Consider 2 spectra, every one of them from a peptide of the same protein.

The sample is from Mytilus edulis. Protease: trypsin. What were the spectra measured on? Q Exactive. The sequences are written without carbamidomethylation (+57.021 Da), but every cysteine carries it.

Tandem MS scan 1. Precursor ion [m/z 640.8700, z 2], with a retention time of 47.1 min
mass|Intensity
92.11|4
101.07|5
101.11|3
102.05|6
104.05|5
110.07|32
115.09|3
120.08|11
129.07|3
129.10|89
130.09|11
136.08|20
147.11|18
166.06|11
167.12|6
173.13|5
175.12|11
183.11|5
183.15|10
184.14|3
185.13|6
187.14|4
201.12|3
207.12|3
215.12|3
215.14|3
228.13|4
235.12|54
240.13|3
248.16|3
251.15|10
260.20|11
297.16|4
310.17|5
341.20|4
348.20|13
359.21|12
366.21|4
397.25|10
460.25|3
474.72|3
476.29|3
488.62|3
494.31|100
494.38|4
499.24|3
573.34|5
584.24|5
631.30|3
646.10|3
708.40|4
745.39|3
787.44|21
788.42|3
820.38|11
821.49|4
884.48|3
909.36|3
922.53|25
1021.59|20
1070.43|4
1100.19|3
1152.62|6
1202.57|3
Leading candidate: KMVTIVDPHLK
Confidence in the match: confident, 99%
Fragment ions: 147.11 is y1+, 260.20 is y2+, 397.25 is y3+, 494.31 is y4+, 708.40 is y6+, 821.49 is y7+, 922.53 is y8+, 1021.59 is y9+, 1152.62 is y10+, 359.21 is b3+, 460.25 is b4+, 573.34 is b5+, 787.44 is b7+, 884.48 is b8+, 129.10 is y1-H2O+, 130.09 is y1-NH3+, 476.29 is y4-H2O+, 341.20 is b3-H2O+, 101.11 is a1+, 173.13 is VT-CO internal, 183.11 is VT-H2O internal, 187.14 is TI-CO internal, 201.12 is VT internal, 207.12 is PH-CO internal, 215.14 is TI internal, 235.12 is PH internal, 251.15 is HL internal, 348.20 is PHL internal, 104.05 is immonium M, 110.07 is immonium H

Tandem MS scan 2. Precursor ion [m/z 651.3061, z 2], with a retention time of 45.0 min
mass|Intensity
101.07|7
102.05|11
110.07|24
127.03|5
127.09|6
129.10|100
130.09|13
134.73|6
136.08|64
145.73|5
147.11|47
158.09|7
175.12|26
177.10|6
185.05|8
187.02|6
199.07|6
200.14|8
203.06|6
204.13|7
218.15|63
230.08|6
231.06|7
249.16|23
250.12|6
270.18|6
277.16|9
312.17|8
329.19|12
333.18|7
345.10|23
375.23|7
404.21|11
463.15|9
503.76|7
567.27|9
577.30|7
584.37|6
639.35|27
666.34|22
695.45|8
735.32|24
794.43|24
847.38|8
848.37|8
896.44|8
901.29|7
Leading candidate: DDNYKVYADAK
Confidence in the match: confident, 99%
Fragment ions: 147.11 is y1+, 218.15 is y2+, 333.18 is y3+, 404.21 is y4+, 567.27 is y5+, 666.34 is y6+, 794.43 is y7+, 231.06 is b2+, 345.10 is b3+, 735.32 is b6+, 129.10 is y1-H2O+, 130.09 is y1-NH3+, 200.14 is y2-H2O+, 203.06 is a2+, 136.08 is immonium Y

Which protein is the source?
Glucosidase II subunit alpha (MEDL_10364, A0A8S3QER1).

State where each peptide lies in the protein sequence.
KMVTIVDPHLK (433-443), DDNYKVYADAK (445-455).

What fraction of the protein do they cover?
2% of the sequence (22 out of 903 residues).